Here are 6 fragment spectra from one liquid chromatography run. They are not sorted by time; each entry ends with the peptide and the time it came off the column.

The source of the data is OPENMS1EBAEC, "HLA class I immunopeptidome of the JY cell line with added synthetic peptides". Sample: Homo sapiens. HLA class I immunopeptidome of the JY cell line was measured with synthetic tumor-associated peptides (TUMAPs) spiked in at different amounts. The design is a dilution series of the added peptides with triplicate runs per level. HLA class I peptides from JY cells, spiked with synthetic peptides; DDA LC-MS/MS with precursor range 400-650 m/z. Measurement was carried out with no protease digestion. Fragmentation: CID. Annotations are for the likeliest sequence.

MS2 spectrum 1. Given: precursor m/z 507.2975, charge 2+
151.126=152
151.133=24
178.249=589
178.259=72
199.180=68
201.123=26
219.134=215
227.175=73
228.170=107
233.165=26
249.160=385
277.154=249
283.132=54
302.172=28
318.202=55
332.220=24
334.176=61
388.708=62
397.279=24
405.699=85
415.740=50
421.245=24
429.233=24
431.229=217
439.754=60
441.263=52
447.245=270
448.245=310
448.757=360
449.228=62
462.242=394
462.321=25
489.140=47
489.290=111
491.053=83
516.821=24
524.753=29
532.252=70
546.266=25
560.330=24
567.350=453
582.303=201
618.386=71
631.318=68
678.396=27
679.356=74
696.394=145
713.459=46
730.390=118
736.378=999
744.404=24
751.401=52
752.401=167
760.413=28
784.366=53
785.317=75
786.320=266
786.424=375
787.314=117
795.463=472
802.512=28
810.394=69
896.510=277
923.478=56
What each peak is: 201.123 y2-18 | 219.134 y2 | 228.170 b2 | 318.202 y3 | 429.233 y4-18 | 439.754 b8-18^2+ | 447.245 y4 | 448.757 b8^2+ | 560.330 y5 | 567.350 b5 | 696.394 b6 | 786.424 y7 | 795.463 b7 | 896.510 b8
First choice: KVPEIEVTV
Reliability: high, 99%
RT: 53.0 min

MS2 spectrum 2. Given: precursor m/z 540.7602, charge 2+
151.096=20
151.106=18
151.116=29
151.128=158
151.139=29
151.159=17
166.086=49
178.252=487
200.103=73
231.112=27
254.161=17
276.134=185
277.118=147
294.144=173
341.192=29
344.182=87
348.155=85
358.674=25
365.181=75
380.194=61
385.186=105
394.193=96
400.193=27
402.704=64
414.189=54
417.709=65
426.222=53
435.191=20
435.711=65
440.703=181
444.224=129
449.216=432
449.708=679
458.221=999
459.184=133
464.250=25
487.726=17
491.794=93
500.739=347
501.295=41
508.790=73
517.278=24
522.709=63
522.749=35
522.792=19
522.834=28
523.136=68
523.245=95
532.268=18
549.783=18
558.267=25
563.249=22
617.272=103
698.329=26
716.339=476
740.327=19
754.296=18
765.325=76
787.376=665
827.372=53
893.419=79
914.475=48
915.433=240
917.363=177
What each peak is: 166.086 y1 | 200.103 AQ internal | 254.161 PR internal | 276.134 y2-18 | 277.118 y2-17 | 294.144 y2 | 341.192 b3 | 348.155 y3-17 | 358.674 b6^2+ | 365.181 y3 | 385.186 b7-18^2+ | 394.193 b7^2+ | 449.216 b8-18^2+ | 449.708 b8-17^2+ | 458.221 b8^2+ | 464.250 y4 | 617.272 b5 | 698.329 b6-18 | 716.339 b6 | 740.327 y6 | 787.376 b7 | 915.433 b8
First choice: SPREM(ox)VAQF
Reliability: high, 99%
RT: 33.1 min

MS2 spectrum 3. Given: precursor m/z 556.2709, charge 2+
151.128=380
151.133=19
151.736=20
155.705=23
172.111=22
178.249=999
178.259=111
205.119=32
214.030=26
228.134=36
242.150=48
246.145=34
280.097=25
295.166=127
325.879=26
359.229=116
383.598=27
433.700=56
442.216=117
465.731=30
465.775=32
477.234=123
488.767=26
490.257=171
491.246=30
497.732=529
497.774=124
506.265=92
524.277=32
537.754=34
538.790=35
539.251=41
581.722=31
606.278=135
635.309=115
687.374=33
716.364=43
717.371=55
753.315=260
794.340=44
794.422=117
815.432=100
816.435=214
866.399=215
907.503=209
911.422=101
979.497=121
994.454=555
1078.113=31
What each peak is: 228.134 y2-18 | 246.145 y2 | 359.229 y3 | 477.234 b4 | 506.265 y4 | 606.278 b5 | 635.309 y5 | 753.315 b6 | 866.399 b7 | 911.422 y7 | 994.454 b8
First choice: SLFEEM(ox)LQV
Reliability: high, 99%
RT: 73.0 min

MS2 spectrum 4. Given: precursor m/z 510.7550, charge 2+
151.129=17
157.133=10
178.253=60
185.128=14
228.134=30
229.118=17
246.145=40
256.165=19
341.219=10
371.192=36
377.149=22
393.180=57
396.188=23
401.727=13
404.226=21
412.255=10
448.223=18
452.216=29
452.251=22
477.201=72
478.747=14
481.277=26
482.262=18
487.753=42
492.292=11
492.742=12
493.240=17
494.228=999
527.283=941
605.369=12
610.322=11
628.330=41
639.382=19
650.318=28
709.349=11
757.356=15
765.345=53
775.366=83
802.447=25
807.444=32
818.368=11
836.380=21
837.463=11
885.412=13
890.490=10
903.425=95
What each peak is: 157.133 a2 | 185.128 b2 | 228.134 y2-18 | 229.118 y2-17 | 246.145 y2 | 256.165 b3 | 371.192 b4 | 377.149 TM(ox)Q internal | 393.180 y3 | 477.201 y4-17 | 494.228 y4 | 527.283 b6 | 610.322 b7-18 | 628.330 b7 | 650.318 y6 | 757.356 b8-18 | 765.345 y7 | 775.366 b8 | 818.368 y8-18 | 836.380 y8 | 885.412 b9-18 | 903.425 b9
First choice: ALADGVTM(ox)QV
Reliability: high, 99%
RT: 45.8 min

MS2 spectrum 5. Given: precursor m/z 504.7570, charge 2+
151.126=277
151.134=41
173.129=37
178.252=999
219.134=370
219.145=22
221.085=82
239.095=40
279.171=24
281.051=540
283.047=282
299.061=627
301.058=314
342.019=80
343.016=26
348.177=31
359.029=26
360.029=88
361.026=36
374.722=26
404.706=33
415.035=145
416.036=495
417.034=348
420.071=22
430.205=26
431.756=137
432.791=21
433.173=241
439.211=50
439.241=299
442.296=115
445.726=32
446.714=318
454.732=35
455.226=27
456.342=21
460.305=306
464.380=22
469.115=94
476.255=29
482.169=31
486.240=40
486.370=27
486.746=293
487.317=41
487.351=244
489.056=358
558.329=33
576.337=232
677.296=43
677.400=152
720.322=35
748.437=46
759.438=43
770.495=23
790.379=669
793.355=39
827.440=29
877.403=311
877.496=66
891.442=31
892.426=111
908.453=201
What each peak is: 219.134 y2 | 433.173 b4 | 558.329 y5-18 | 576.337 y5 | 677.296 b6 | 790.379 b7 | 877.403 b8
First choice: SPTM(ox)PFLSL
Reliability: fairly high, 95%
RT: 72.6 min

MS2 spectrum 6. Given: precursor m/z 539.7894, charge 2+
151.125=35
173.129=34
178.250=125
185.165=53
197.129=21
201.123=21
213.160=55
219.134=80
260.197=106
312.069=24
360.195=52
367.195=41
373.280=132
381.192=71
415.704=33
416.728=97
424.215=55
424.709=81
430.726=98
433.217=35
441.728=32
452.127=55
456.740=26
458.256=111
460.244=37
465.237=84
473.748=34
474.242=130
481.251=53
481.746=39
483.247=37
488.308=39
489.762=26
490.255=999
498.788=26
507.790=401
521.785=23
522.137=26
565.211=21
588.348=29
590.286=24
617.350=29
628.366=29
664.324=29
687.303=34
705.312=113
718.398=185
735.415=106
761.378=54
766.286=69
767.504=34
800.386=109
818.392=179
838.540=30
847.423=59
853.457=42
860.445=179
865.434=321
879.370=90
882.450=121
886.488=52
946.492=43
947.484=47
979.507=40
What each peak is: 197.129 b2 | 201.123 y2-18 | 219.134 y2 | 381.192 b6^2+ | 430.726 b7^2+ | 433.217 y7-17^2+ | 441.728 y7^2+ | 458.256 y8-64^2+ | 465.237 b8-18^2+ | 474.242 b8^2+ | 481.251 y8-18^2+ | 481.746 y8-17^2+ | 490.255 y8^2+ | 507.790 precursor-64^2+ | 588.348 y5 | 735.415 y6 | 761.378 b6 | 860.445 b7 | 882.450 y7 | 947.484 b8 | 979.507 y8
First choice: VPM(ox)FRNVSL
Reliability: high, 99%
Likely co-fragmented peptide: VLM(ox)TEDIKL [z=2] - 213.160 b2 | 260.197 y2 | 360.195 b3 | 373.280 y3 | 488.308 y4 | 590.286 b5 | 617.350 y5 | 705.312 b6 | 718.398 y6 | 818.392 b7 | 865.434 y7 | 946.492 b8
RT: 52.5 min